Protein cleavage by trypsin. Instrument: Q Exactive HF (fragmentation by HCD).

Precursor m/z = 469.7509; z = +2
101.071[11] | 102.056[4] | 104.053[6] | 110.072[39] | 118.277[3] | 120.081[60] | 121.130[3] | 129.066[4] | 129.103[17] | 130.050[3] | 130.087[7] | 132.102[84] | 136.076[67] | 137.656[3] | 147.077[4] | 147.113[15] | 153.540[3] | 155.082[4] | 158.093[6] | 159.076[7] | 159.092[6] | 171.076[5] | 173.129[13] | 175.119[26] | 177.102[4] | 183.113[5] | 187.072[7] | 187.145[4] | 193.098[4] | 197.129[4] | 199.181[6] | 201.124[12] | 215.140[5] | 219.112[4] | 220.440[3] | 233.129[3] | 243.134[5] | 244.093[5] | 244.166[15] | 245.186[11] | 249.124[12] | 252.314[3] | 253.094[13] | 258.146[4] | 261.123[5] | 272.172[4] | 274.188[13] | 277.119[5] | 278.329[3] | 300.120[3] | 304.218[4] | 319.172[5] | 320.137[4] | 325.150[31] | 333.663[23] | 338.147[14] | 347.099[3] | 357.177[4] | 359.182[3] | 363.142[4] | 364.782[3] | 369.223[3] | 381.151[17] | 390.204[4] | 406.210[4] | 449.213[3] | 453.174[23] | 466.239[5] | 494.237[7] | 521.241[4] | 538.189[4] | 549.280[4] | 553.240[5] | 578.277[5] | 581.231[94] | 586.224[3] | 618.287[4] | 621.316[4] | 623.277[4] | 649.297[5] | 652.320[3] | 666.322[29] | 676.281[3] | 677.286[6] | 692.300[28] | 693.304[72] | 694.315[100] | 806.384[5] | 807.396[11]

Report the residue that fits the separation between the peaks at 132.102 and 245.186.
The interval measures 113.084 and matches leucine or isoleucine (L/I), residue mass 113.084.

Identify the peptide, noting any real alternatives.
AEHDQLLL, 95%

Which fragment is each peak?
101.071	imm Q
102.056	imm E
110.072	imm H
132.102	y1
245.186	y2
320.137	b3-H2O
338.147	b3
357.177	int. DQL
381.151	int. HDQ
453.174	b4
494.237	int. HDQL
553.240	a5
581.231	b5
666.322	a6
677.286	b6-NH3
694.315	b6
807.396	b7

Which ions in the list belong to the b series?
b3, b4, b5, b6 and b7.